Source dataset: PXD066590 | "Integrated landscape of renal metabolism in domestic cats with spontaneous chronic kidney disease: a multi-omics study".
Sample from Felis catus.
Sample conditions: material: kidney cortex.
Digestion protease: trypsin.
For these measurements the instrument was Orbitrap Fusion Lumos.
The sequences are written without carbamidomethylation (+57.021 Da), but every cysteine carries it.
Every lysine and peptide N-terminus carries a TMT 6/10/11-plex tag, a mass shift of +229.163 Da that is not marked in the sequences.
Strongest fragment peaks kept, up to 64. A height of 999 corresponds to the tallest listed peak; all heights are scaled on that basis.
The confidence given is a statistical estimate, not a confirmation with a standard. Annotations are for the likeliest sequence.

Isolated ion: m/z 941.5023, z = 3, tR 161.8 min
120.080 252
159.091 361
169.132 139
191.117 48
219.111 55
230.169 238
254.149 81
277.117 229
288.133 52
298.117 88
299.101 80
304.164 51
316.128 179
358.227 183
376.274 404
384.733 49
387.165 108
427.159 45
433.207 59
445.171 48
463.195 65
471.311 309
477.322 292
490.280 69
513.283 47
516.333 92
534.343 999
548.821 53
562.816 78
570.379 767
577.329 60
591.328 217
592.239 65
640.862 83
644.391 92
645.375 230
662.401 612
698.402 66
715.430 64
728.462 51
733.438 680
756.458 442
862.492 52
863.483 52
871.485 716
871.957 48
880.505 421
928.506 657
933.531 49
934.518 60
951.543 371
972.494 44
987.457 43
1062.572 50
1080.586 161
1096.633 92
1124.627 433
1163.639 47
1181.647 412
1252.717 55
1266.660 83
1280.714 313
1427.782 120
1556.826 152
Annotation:
  376.27 y(1)+
  477.32 y(2)+
  534.34 y(3)+
  662.40 y(4)+
  733.44 y(5)+
  880.51 y(6)+
  951.54 y(7)+
  1080.59 y(8)+
  1266.66 y(9)+
  358.23 b(1)+
  471.31 b(2)+
  570.38 b(3)+
  756.46 b(4)+
  871.49 b(5)+
  928.51 b(6)+
  1124.63 b(8)+
  1181.65 b(9)+
  1280.71 b(10)+
  1427.78 b(11)+
  1556.83 b(12)+
  516.33 y(3)-H2O+
  644.39 y(4)-H2O+
  645.38 y(4)-NH3+
  715.43 y(5)-H2O+
  862.49 y(6)-H2O+
  863.48 y(6)-NH3+
  933.53 y(7)-H2O+
  934.52 y(7)-NH3+
  1062.57 y(8)-H2O+
  1163.64 b(9)-H2O+
  728.46 a(4)+
  1096.63 a(8)+
  1252.72 a(10)+
  191.12 internal AF-CO
  219.11 internal AF
  254.15 internal GPV
  277.12 internal FE
  288.13 internal EW-CO
  298.12 internal EW-H2O
  304.16 internal GVF
  316.13 internal EW
  387.17 internal WEA
  427.16 internal EWE-H2O
  433.21 internal GVFE
  445.17 internal EWE
  463.20 internal FEW
  592.24 internal FEWE
  120.08 F immonium
  159.09 W immonium
  230.17 whole tag
Best match: QIVWN(deam)GPVGVFEWEAFAQGTK
Match confidence: very strong
Calculated monoisotopic mass: 2821.4845 Da
Matched intensity: 91%
Cleavages seen: 19 of 20
Order taken from the database: P7-V8